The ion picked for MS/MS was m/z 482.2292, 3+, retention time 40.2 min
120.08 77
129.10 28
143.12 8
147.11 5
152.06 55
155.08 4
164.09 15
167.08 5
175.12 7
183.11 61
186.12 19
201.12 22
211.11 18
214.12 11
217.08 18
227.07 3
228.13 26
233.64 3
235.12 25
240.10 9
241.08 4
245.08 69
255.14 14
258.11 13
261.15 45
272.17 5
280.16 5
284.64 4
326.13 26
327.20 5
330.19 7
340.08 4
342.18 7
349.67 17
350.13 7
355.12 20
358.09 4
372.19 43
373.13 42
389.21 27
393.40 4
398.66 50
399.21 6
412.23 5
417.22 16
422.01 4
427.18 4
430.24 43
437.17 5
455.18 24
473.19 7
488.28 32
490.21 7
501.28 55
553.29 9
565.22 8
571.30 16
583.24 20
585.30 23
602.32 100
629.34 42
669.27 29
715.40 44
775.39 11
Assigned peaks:
ion	m/z
y1 +R	175.12
y2 +P	272.17
y4 +GT	430.24
y5 +A	501.28
y7 +GA	629.34
y9^2 +GF	417.22
b2 +HP	235.12
b4^2 +LS[Phospho]	258.11
b6 +PG	669.27
y2-17	255.14
y4-18	412.23
b3-18	330.19
b6-98	571.30
b6-18^2	326.13
b8-98	775.39
imm. F	120.08
Call: HPLS[Phospho]PGFGAAGTPR (secure)
Matched intensity: 29%
Backbone bonds with an ion: 9 of 13
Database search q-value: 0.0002
Protein match: PML-RARA-regulated adapter molecule 1 (PRAM1, Q96QH2)
Protein's organism: Homo sapiens
Residues the ladder does not order: H1-P2, L3-S4, G8-A9, G11-T12

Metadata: Species of origin: Homo sapiens. Recorded for this sample: material: cancer cell line. Digestion: trypsin. What were the spectra measured on? Q Exactive Plus.